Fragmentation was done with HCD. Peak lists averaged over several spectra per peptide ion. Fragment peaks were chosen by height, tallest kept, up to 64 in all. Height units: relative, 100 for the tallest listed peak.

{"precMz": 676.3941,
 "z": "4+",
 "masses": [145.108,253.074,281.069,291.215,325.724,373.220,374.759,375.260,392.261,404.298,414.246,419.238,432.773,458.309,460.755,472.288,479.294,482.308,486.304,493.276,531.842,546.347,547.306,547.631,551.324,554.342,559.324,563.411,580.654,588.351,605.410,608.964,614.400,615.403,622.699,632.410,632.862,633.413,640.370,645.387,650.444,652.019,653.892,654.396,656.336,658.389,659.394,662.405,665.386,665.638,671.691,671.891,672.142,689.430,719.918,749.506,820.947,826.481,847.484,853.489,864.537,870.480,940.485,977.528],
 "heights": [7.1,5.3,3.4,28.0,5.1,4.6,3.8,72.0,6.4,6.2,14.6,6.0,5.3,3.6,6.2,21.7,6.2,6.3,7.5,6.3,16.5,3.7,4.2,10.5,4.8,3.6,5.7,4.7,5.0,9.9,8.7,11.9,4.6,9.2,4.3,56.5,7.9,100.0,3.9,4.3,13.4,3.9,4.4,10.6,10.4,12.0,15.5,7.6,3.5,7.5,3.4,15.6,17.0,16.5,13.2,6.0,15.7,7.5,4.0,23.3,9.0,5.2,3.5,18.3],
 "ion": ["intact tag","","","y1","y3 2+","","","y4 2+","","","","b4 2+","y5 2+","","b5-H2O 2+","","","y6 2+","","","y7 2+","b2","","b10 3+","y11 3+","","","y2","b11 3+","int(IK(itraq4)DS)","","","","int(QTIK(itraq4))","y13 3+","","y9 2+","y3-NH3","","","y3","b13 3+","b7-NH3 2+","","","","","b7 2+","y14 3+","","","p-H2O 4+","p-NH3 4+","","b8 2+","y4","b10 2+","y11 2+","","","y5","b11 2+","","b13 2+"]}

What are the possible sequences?
(itraq4)-K(itraq4)EYQTIK(itraq4)DSDVVDVSK(itraq4)K(itraq4) 0.99

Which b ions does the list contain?
b2, b4, b7, b8, b10, b11 and b13.

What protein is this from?
Multidrug resistance protein 1 (PF3D7_0523000, Q7K6A5), residues 522 to 538.

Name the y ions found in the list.
y1, y2, y3, y4, y5, y6, y7, y9, y11, y13 and y14.